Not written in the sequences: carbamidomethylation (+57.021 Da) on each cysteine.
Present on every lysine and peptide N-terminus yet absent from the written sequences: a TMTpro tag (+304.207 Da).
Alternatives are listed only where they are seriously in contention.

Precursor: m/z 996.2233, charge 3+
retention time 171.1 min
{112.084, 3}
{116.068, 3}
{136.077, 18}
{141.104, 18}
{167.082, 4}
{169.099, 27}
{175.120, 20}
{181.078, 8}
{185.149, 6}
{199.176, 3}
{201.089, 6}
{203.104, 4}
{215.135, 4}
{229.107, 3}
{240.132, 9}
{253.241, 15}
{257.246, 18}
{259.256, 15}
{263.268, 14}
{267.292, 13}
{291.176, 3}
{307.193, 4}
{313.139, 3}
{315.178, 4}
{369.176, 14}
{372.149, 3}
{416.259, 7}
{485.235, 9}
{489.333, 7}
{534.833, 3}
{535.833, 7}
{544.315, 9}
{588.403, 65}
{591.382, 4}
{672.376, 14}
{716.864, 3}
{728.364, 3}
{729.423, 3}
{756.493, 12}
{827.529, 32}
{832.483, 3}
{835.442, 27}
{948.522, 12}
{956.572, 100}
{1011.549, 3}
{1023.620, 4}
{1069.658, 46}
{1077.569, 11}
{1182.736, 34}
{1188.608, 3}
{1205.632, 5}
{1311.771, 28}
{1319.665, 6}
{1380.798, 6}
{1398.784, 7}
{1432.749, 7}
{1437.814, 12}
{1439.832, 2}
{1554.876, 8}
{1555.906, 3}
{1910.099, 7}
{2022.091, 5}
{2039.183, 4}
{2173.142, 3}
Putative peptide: ALVPAAELLESGVINQELYQQLQR
Reliability: confident
PTMs: only the fixed ones
Molecular formula: C127[13C]7H221N33[15N]2O41
Precursor error: +0.7 ppm
Intensity explained: 70%
Backbone bonds with an ion: 18 of 23
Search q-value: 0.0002
Precursor neutral mass: 2985.648 Da
Fragment matches: 175.120: y1, 416.259: y3, 544.315: y4, 672.376: y5, 835.442: y6, 948.522: y7, 1077.569: y8, 1205.632: y9, 1319.665: y10, 1432.749: y11, 489.333: b2, 588.403: b3, 756.493: b5, 827.529: b6, 956.572: b7, 1069.658: b8, 1182.736: b9, 1311.771: b10, 1554.876: b13, 1910.099: b16, 1188.608: y9-NH3, 1380.798: b11-H2O, 1437.814: b12-H2O, 2022.091: b17-NH3, 240.132: int PAA, 369.176: int PAAE, 372.149: int NQE, 485.235: int INQE, 136.077: Imm-Y

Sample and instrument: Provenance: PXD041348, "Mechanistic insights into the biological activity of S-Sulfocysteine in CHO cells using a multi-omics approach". Species sampled: Cricetulus griseus. The study examines how S-sulfocysteine, a cysteine derivative used in feeds, is taken up and metabolized by antibody-producing CHO-K1 GS cells during a fed-batch process. Cells fed cysteine or S-sulfocysteine were sampled over culture days for metabolomics and TMT-based proteomics. These runs are high-pH fractions of one TMT-multiplexed day-10 proteome sample. Recorded for this sample: run type: fraction series; strain: CHO-K1 GS; material: cells; extract: tryptic peptides, high pH reversed-phase fraction; fraction: fraction 3. Cleaved with trypsin. Acquisition instrument: timsTOF Pro.